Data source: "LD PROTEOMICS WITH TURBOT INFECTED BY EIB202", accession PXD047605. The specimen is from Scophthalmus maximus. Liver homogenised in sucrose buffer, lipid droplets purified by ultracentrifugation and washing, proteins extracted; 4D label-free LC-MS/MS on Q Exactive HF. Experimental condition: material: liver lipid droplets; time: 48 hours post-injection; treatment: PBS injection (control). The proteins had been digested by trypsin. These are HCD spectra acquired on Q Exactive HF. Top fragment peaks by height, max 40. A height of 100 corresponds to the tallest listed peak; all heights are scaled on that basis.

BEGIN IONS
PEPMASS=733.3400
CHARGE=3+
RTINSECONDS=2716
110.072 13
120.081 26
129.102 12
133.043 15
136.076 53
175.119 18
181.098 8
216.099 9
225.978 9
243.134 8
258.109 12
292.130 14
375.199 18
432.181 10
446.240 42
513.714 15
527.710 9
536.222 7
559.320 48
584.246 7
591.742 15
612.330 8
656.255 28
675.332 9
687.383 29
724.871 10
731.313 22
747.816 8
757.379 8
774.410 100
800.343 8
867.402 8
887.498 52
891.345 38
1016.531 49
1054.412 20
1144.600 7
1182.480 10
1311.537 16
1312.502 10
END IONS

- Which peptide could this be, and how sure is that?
  VAHM(ox)EFC(cam)YQELSQLAAER
How sure: 99%
Close rivals: none in contention

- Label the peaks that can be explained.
  immonium H (110.07), immonium F (120.08), immonium C(cam) (133.04), immonium Y (136.08), y1 (175.12), int(SQ) (216.10), int(EL) (243.13), int(QE) (258.11), int(YQ) (292.13), y3 (375.20), y4 (446.24), b8++ (527.71), y5 (559.32), b5 (584.25), b9++ (591.74), b10++ (656.26), y6 (687.38), b6 (731.31), b12-NH3++ (747.82), y7-NH3 (757.38), y7 (774.41), y8 (887.50), b7 (891.35), y9 (1016.53), b8 (1054.41), y10 (1144.60), b9 (1182.48), b10 (1311.54)

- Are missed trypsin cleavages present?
  The peptide contains none.

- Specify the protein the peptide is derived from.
  Spectrin beta chain (SPTBN1, A0A8D3CHJ4), residues 647 to 664 (other genes whose proteins hold it: 2).

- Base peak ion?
  m/z 774.410 is identified as y7, representing the last 7 residues (SQLAAER), charge 1+.

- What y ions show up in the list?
  y1, y3, y4, y5, y6, y7, y8, y9 and y10.